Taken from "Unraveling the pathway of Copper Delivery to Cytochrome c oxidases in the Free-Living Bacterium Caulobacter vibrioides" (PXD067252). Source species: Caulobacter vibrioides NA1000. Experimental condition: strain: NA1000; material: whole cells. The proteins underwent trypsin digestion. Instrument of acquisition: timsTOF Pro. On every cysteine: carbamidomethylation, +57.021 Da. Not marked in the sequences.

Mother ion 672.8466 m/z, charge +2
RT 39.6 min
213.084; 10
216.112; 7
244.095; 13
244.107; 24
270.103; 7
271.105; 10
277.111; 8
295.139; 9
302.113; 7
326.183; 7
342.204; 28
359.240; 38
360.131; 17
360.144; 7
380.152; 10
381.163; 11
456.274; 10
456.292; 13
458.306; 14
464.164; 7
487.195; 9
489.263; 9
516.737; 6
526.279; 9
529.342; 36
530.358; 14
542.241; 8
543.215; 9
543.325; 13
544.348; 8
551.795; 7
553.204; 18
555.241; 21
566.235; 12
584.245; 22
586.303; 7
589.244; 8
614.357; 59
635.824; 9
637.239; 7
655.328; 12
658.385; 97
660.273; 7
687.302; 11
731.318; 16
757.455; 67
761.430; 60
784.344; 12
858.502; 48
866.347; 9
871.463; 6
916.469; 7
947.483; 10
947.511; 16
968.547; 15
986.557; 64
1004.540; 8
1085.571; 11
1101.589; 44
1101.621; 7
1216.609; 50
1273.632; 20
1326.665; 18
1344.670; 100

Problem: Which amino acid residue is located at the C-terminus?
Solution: Arginine, R.

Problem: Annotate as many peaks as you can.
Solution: 216.112 -> a2, 244.107 -> b2, 359.240 -> y3, 458.306 -> y4, 487.195 -> b4, 529.342 -> y5, 635.824 -> y11-NH3++, 658.385 -> y6, 687.302 -> b6, 757.455 -> y7, 858.502 -> y8, 968.547 -> y9-H2O, 986.557 -> y9, 1101.589 -> y10

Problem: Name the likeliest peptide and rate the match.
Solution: GWDQTVEAVIAR
Certainty: secure, 99%